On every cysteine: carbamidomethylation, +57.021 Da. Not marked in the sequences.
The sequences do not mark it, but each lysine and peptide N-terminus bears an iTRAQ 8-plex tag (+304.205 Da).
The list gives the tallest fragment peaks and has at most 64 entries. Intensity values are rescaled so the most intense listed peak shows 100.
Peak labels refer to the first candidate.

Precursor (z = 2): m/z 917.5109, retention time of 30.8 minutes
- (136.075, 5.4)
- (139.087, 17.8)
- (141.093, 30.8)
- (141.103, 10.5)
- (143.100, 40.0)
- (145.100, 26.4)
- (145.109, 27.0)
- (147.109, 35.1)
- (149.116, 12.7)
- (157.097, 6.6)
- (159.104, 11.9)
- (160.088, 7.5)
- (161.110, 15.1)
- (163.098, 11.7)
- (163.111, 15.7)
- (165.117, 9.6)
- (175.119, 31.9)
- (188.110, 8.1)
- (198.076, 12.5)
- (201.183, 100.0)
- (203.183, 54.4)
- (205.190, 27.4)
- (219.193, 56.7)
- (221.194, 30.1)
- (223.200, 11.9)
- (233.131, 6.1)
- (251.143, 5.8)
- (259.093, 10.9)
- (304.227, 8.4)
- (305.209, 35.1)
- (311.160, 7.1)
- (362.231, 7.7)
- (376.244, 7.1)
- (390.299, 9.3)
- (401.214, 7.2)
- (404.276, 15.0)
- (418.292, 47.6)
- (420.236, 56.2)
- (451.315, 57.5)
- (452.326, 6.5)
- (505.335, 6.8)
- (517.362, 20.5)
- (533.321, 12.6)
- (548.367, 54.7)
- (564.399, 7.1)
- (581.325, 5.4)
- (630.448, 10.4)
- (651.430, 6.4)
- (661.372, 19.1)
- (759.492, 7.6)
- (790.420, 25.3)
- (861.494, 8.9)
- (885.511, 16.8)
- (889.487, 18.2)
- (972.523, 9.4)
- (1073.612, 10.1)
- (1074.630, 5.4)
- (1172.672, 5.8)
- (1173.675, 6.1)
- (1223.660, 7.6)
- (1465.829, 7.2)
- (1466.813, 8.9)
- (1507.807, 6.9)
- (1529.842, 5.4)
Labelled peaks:
mz,ion
451.315,y1+ +K
564.399,y2+ +I
651.430,y3+ +S
420.236,b1+ +D
533.321,b2+ +L
661.372,b3+ +Q
790.420,b4+ +E
889.487,b5+ +V
972.523,b6-CH4SO+
861.494,a5+
885.511,prec-CH4SO++
305.209,tag ion
Putative peptide: DLQEVM(+15.99)FSIK (0.99)
Mods: oxidation on M6; Calculated mass: 1833.0167 Da; Precursor mass error: -5.2 ppm; Explained intensity: 23%; Observed mass: 1833.007 Da; Residues whose order the peaks leave open: M6-F7

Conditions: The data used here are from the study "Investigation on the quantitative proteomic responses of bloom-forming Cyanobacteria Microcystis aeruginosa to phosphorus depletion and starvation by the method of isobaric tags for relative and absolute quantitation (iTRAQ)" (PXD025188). Source species: Microcystis aeruginosa. The study asks how phosphorus limitation changes the proteome of the bloom-forming cyanobacterium Microcystis aeruginosa FACHB-905 and its microcystin production. Cultures were grown for 7 days at 5.4, 0.054 or 0 mg/L phosphorus, and biological replicates were combined in one 8-plex iTRAQ experiment. The runs are the 15 SCX fractions of that single labelled mixture. Conditions of this sample: strain: FACHB-905; material: cells; medium: BG-11 with varied phosphorus; time: 7 days; mixed conditions: phosphorus 5.4 mg/L (2 replicates), 0.054 mg/L (3 replicates), 0 mg/L (3 replicates); fraction: SCX fraction 5. The sample was digested using trypsin. Fragmentation: HCD; instrument: Q Exactive HF.